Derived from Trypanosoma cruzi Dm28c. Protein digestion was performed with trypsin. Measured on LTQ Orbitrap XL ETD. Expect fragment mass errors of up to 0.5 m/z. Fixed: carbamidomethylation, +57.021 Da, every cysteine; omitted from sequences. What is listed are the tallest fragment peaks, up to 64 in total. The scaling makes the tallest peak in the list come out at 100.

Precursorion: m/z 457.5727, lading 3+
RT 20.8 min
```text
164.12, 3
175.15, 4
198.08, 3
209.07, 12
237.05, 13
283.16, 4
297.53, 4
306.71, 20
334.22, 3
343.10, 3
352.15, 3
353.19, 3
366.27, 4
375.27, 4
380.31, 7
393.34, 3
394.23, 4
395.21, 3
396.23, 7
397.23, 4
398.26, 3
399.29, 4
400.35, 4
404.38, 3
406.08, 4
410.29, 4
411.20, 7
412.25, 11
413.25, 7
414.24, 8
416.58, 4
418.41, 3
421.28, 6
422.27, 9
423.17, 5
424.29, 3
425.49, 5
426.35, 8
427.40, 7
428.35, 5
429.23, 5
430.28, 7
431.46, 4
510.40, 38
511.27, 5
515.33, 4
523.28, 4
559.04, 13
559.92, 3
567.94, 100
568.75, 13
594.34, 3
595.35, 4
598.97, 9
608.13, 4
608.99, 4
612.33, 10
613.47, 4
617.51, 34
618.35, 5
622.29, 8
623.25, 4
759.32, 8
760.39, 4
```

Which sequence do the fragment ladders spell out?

Precursor record: m/z 457.5727 | charge 3+ | neutral mass 1369.696 Da.

y series, C-terminal residue first, counted from water plus a proton (19.018):
y1 175.15: +156.13 = R
y? 515.33: +340.18 = a gap (residues unknown)
y? 612.33: +97.00 = P
Last y -> MH+ (whole peptide): 758.37 = a gap (residues unknown)

b series, read from the N-terminus, starting from a proton (1.007):
b2 237.05: +236.04 = possibly H + V (order not shown)
b3 352.15: +115.10 = D
b? 523.28: +171.13 = possibly G + N (order not shown)
b? 622.29: +99.01 = V
b? 759.32: +137.03 = H

Result: {236.04}D{171.13}VHP{340.18}R, incomplete where a mass is shown.

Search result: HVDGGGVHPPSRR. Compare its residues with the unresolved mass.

The gap of 236.04 is HV, calculated 236.127.
The gap of 171.13 is GGG, calculated 171.064.
The gap of 340.18 is PSR, calculated 340.186.
Whole peptide: calculated 1369.696 Da, measured 1369.696.

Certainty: 99%
Marked peaks:
y1: 175.15
a2: 209.07
b2: 237.05
y5(2+): 306.71
b3: 352.15
y12(3+): 412.25
y10(2+): 510.40
y4: 515.33
b6: 523.28
y11-H2O(2+): 559.04
y11(2+): 567.94
b12(2+): 598.97
y5: 612.33
y5+i: 613.47
y12(2+): 617.51
b7: 622.29
b7+i: 623.25
b8: 759.32
b8+i: 760.39